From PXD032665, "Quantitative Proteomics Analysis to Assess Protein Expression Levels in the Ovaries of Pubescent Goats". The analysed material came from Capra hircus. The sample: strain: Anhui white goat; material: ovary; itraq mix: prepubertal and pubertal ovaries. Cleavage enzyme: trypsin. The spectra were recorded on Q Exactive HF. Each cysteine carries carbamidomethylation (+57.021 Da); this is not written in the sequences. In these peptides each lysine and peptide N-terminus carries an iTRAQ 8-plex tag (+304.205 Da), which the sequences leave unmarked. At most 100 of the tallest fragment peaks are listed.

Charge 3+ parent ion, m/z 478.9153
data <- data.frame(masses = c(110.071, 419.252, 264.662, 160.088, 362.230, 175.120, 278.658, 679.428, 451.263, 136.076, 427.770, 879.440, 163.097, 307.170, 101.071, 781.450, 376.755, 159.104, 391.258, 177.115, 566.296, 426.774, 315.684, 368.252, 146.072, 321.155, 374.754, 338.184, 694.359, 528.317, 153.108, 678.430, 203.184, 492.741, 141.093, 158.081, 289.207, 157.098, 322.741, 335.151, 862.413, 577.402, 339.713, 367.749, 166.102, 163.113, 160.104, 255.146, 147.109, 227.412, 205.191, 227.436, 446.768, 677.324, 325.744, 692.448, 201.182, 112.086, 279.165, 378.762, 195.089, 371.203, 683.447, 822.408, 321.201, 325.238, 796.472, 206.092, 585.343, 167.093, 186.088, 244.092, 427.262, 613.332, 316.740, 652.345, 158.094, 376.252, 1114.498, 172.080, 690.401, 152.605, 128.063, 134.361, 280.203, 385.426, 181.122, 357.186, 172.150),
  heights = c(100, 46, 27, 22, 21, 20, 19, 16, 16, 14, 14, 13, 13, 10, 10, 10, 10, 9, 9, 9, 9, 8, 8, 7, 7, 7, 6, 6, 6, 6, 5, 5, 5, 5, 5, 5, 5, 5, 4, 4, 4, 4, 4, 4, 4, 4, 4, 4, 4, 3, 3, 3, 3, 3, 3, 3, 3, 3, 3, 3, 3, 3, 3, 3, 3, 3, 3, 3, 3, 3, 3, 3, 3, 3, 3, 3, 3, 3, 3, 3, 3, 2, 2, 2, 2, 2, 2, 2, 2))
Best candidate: GGHGQQDLYR (confident, 99%)
Modified residues: only the fixed ones
Calculated monoisotopic mass: 1433.7318 Da
Measured neutral mass: 1433.724 Da
Peak annotations: {"101.07": "immonium Q", "110.07": "immonium H", "112.09": "immonium R-NH3", "136.08": "immonium Y", "158.09": "y1-NH3", "175.12": "y1", "186.09": "int. GQ", "244.09": "int. QD", "278.66": "b3²⁺", "307.17": "b4²⁺", "321.16": "y2-NH3", "338.18": "y2", "362.23": "b1", "371.20": "b5²⁺", "391.26": "a2", "419.25": "b2", "451.26": "y3", "492.74": "b7²⁺", "528.32": "a3", "566.30": "y4", "585.34": "a4", "613.33": "b4", "677.32": "y5-NH3", "694.36": "y5", "822.41": "y6", "862.41": "y7-NH3", "879.44": "y7"}